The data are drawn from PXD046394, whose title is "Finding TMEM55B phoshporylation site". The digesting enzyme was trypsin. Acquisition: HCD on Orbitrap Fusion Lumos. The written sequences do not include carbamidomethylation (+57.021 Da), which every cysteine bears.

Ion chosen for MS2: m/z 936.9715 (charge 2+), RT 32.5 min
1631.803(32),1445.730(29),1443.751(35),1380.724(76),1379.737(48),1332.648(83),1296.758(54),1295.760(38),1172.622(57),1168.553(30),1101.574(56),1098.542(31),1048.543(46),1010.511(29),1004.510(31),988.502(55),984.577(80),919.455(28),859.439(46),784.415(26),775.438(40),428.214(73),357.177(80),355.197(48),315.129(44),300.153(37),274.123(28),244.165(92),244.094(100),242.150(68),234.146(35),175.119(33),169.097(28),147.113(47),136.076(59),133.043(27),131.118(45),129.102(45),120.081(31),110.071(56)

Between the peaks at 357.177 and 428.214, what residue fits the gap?
Taking the difference yields 71.037, in agreement with alanine (A), residue mass 71.037.

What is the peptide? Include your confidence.
IQDALCALESSQALEPK [0.99]

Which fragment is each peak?
129.102 y1-H2O
133.043 C(cam) immonium
147.113 y1
242.150 b2
244.165 y2
300.153 internal DAL
315.129 internal QDA
355.197 y3-H2O
357.177 b3
428.214 b4
988.502 y9
1101.574 y10
1172.622 y11
1332.648 y12
1445.730 y13
1631.803 y15

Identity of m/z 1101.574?
m/z: 1101.574 | Ion: y10 | Description: the last 10 residues (LESSQALEPK), charge 1+

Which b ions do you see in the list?
b2, b3 and b4.

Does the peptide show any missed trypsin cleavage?
No.

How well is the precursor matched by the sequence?
The theoretical value, m/z 936.9722, yields a relative error of -0.8 ppm.